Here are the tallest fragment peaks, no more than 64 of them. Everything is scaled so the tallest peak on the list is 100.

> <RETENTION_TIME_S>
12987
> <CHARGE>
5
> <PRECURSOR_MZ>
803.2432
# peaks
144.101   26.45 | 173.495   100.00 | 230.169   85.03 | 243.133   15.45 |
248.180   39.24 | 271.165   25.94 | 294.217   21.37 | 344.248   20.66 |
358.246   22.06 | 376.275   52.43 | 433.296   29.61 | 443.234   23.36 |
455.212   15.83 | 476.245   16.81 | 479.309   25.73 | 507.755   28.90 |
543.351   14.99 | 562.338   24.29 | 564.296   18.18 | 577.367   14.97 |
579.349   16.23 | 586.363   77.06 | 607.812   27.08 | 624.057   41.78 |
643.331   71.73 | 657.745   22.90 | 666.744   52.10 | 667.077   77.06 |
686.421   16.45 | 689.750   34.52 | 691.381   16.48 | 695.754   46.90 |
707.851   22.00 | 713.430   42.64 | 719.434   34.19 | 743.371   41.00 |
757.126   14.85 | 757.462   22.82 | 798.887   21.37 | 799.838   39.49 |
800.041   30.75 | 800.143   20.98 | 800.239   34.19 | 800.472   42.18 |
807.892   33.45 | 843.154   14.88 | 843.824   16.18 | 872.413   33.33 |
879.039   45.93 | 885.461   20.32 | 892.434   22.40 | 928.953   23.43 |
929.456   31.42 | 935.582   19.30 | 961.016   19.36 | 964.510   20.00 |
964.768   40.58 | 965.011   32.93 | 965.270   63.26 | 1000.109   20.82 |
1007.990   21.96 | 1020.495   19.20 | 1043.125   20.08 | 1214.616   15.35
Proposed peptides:
1) [+229.1629]-K[+229.1629]QLEAEK[+229.1629]LELQSALEEAEASLEH[+57.0215]EEGK[+229.1629] 0.90
Modified residues: a TMT 6/10/11-plex tag on the N-terminus, a TMT 6/10/11-plex tag on K1, a TMT 6/10/11-plex tag on K7, carbamidomethylation on H23 and a TMT 6/10/11-plex tag on K27
Formula: C163[13C]16H295N39[15N]4O59
Calculated mass: 4011.1823 Da
Precursor error: -0.7 ppm
Matched intensity: 69%
Bonds covered: 23 of 26
Precursor neutral mass: 4011.180 Da
Annotated peaks:
intact tag	230.169
int LE	243.133
b1++	294.217
b2++	358.246
y1	376.275
y2	433.296
y5++	443.234
b4++	479.309
y6++	507.755
b8+++	543.351
y3	562.338
y7++	564.296
b6++	579.349
b9+++	586.363
y8++	607.812
b10+++	624.057
y9++	643.331
b11+++	666.744
b11+++ isotope	667.077
y4	691.381
b12+++	695.754
y10++	707.851
b13+++	719.434
y11++	743.371
b14+++	757.126
b14+++ isotope	757.462
y12-H2O++	798.887
p-NH3^5	799.838
p-NH3^5 isotope	800.041
b15+++	800.143
p-NH3^5 2nd isotope	800.239
b15+++ isotope	800.472
y12++	807.892
b16+++	843.154
y13++	872.413
b9++	879.039
y5	885.461
y14++	928.953
y14++ isotope	929.456
b10++	935.582
y16++	1007.990
b12++	1043.125
y8	1214.616

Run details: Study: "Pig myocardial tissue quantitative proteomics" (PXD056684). The specimen is from Sus scrofa domesticus. Myocardial proteins were digested with trypsin on 30K filters and labelled with TMT10plex. Peptides were separated on a 50 cm C18 nano-column with a 300 min gradient and analysed on an Orbitrap Fusion by DDA with HCD fragmentation. Conditions of this sample: strain: Large White; material: myocardial tissue. Enzymatic digestion was performed using trypsin. The instrument in this experiment was Orbitrap Fusion; ions were fragmented by HCD.